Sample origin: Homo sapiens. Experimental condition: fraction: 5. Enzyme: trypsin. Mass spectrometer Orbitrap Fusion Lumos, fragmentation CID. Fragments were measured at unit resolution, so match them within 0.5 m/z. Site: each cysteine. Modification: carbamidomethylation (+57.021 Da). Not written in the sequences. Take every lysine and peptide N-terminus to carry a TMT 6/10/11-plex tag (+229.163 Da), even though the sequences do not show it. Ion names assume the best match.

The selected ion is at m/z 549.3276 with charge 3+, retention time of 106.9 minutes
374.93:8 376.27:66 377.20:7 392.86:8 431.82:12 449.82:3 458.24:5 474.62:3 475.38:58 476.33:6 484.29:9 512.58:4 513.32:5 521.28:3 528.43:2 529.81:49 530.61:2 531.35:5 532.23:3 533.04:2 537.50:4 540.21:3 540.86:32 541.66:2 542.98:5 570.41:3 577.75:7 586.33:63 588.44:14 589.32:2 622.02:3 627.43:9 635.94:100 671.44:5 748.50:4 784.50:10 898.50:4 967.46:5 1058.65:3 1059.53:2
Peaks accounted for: y1 +K 376.27, y2 +V 475.38, y3 +L 588.44, y4 +C 748.50, y4^2 374.93, y5^2 +N 431.82, b4 671.44, b5 +L 784.50, b5^2 392.86, b6 +N 898.50, b6^2 449.82, b7 +C 1058.65, b7^2 529.81, b8^2 +L 586.33, b9^2 +V 635.94, y3-H2O 570.41, y1 13C 377.20, y2 13C 476.33, y3 13C 589.32, b7 13C 1059.53
Leading candidate: IQEALNCLVK (99%)
Mods: only the fixed ones | Molecular formula: C67[13C]8H130N16[15N]2O20S | Calculated monoisotopic mass: 1644.9639 Da | Error: -1.8 ppm | Share of listed intensity explained: 79% | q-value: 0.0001 | From protein: DNA excision repair protein ERCC-6-like (ERCC6L, Q2NKX8) | Organism: Homo sapiens | Order taken from the database: I1-A4